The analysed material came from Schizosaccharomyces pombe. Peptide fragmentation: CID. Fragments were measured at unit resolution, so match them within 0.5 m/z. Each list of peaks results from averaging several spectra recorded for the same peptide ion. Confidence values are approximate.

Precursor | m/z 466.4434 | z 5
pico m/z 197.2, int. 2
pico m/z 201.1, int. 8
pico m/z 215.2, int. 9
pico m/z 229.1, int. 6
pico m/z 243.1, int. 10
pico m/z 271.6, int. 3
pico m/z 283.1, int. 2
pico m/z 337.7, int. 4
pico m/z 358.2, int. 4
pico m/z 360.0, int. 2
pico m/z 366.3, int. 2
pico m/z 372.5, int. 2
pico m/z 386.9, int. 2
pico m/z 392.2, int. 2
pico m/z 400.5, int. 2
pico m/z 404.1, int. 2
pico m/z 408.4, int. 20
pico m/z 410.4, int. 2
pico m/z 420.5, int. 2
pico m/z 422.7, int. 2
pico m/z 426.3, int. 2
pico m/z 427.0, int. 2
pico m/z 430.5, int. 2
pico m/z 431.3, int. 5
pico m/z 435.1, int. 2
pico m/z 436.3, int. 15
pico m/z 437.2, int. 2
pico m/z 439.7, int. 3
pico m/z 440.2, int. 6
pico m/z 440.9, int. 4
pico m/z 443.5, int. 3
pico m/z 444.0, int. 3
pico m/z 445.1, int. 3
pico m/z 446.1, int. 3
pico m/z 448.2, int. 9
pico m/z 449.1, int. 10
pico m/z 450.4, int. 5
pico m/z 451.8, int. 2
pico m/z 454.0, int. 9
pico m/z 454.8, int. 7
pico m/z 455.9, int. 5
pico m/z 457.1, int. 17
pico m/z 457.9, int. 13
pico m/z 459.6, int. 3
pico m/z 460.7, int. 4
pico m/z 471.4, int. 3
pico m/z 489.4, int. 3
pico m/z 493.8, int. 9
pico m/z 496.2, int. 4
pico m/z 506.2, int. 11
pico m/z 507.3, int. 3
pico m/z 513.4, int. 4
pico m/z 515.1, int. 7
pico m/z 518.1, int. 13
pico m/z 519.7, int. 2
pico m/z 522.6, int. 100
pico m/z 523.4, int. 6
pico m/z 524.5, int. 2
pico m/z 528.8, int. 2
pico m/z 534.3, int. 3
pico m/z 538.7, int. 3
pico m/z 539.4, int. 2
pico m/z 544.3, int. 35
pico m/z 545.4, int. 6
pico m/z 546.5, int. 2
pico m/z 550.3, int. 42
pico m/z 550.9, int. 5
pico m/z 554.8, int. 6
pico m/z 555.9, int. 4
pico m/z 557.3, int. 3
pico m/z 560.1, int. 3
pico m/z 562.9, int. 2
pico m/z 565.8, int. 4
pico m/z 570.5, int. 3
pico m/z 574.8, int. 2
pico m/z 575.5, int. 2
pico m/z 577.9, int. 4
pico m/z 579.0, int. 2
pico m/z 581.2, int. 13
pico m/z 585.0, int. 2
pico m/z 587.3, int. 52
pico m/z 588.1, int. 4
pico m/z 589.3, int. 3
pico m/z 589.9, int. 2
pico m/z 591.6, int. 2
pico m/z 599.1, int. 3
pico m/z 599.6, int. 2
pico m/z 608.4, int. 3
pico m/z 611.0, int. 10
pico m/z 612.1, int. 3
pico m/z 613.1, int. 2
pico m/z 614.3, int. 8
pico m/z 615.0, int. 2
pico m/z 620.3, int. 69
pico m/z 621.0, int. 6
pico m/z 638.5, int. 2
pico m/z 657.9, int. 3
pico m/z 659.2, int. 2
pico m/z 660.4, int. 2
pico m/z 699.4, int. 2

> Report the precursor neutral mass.
By the relation M = (m/z − 1.00728) × 5, M is 2327.181 Da.

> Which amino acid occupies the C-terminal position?
It is arginine (R).

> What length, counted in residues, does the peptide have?
Residue count: 20.

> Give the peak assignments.
611.0 -> y10²⁺, 544.3 -> y14³⁺, 587.3 -> y15³⁺ +E, 620.3 -> y16³⁺ +V, 243.1 -> b2 +LE, 358.2 -> b3 +D, 215.2 -> a2

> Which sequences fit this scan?
#1 LEDLVESGHKPLPNM[Oxidation]HRPSR (confidence 0.95)